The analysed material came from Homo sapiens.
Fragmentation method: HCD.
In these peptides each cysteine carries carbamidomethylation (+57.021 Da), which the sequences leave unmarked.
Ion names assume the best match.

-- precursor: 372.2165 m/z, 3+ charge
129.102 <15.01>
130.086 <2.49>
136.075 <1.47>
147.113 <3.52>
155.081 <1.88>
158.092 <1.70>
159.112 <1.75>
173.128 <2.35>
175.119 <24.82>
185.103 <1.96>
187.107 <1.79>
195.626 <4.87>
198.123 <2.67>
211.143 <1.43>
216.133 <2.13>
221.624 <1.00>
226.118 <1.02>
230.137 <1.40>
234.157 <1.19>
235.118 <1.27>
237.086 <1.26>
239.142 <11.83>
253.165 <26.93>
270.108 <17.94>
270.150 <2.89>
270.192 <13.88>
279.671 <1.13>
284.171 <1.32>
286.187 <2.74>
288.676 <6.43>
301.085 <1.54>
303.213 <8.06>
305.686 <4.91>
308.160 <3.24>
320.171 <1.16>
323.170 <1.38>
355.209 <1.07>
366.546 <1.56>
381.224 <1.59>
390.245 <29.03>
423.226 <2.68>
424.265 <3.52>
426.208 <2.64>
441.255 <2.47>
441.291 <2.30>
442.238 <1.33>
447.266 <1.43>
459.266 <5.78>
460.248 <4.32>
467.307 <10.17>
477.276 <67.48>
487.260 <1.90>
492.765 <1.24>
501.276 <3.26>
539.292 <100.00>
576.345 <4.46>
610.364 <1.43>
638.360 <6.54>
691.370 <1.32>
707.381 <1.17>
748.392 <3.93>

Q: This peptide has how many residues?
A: The peptide has 10 residues.

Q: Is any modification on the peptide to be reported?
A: No reportable modification.

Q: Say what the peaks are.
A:
b5: 539.29
y4: 477.28
y3: 390.25
b2-17: 253.17
y1: 175.12
int PGD: 270.11
b2: 270.19
y4^2+: 239.14
y2: 303.21
b6: 638.36
y5^2+: 288.68
y4-18: 459.27
y3^2+: 195.63
y5: 576.35
y4-17: 460.25
y7: 748.39
b4: 424.27
y9^2+: 501.28
b5^2+: 270.15
y2-17: 286.19
y8^2+: 423.23
int SK-18: 198.12
int RPGD: 426.21
int SK: 216.13
int PG: 155.08
int VS: 187.11
int VS-28: 159.11
y1-17: 158.09
a6: 610.36
y4-18^2+: 230.14
y6: 691.37
y9-17^2+: 492.77
b7-18: 707.38
y5-18^2+: 279.67

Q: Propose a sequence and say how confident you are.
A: LRPGDVSSKR (99%)